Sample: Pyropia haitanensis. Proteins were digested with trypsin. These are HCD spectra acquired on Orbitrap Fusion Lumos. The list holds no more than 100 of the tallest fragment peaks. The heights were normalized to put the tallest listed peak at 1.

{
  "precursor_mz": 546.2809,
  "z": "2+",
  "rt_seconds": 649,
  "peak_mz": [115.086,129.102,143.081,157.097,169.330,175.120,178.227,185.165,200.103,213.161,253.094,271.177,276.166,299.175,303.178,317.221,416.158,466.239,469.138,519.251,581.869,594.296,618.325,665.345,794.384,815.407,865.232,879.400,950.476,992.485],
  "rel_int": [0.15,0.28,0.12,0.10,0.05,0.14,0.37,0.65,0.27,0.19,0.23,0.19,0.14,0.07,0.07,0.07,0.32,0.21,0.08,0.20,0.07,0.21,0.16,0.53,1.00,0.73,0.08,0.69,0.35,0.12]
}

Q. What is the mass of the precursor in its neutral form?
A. A neutral mass of 1090.547 Da follows from (m/z − 1.00728) × 2.

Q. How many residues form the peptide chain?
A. It has 10 residues.

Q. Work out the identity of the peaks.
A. 175.120 [y1] | 276.166 [y2] | 519.251 [y4] | 618.325 [y5] | 879.400 [y8] | 992.485 [y9] | 213.161 [b2] | 815.407 [y8-CH4SO] | 185.165 [a2]

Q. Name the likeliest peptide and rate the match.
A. VLGGM(+15.99)VNETR
Match confidence: 99%
Lower-ranked matches: none close

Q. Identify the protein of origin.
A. Uncharacterized protein (I4F81_001442, A0ACC3BLP7, Pyropia yezoensis), residues 392 to 401.